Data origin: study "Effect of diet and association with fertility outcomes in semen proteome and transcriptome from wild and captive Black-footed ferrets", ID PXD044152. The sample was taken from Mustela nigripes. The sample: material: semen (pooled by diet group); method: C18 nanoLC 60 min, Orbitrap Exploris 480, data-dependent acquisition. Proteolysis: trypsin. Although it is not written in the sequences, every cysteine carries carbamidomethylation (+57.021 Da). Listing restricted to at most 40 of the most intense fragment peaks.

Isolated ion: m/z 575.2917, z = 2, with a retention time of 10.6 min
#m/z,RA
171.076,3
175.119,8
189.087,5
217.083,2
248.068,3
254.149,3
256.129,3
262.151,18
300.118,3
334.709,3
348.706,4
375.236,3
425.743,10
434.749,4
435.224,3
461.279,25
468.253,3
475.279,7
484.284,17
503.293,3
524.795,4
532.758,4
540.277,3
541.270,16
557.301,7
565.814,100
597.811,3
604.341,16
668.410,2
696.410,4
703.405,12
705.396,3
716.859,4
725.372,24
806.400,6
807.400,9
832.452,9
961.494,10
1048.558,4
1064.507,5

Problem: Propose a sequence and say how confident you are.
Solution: TSEEVTQISR 99%

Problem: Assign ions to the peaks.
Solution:
171.076,b2-H2O
175.119,y1
189.087,b2
262.151,y2
300.118,b3-H2O
375.236,y3
503.293,y4
604.341,y5
703.405,y6
832.452,y7
961.494,y8

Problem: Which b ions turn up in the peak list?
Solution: b2.

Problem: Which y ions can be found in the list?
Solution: y1, y2, y3, y4, y5, y6, y7 and y8.

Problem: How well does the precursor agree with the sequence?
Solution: Since the calculated m/z is 575.2909, the error works out to +1.3 ppm.